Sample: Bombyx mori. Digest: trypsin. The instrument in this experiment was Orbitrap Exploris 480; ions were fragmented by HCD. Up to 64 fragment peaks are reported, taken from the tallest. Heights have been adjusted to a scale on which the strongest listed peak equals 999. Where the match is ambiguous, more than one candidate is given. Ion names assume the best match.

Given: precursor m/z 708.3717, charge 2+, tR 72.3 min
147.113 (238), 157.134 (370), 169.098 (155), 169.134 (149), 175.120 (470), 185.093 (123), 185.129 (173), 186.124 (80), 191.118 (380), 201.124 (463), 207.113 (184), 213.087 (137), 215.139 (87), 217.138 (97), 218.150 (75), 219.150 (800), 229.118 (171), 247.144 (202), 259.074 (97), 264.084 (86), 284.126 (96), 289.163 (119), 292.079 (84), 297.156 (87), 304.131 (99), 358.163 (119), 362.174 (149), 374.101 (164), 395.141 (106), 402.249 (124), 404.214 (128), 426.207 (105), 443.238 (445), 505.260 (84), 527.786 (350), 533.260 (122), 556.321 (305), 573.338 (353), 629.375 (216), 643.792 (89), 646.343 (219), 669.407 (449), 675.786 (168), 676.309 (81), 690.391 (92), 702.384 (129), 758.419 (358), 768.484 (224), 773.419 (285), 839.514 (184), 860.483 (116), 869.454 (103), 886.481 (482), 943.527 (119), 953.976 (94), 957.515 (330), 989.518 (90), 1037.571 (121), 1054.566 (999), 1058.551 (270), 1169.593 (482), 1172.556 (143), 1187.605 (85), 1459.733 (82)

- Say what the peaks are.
  175.12 → y1 +R
289.16 → y2 +N
402.25 → y3 +I
629.38 → y5 +NL
758.42 → y6 +E
886.48 → y7 +Q
957.52 → y8 +A
1054.57 → y9 +P
527.79 → y9^2
1169.59 → y10 +D
247.14 → b2 +FV
362.17 → b3 +D
869.45 → y7-17
219.15 → a2
284.13 → int(DPA)
297.16 → int(PAQ)

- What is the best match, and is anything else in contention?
  FVDPAQENLINR
Estimated confidence: almost certain, 99%
Likely co-fragmented peptide: AFPVNHGPTSQETLLEDAAK (3+, m/z 709.02): y1 147.11, y2 218.15, y4 404.21, y5 533.26, y6 646.34, y9 989.52, y14 1459.73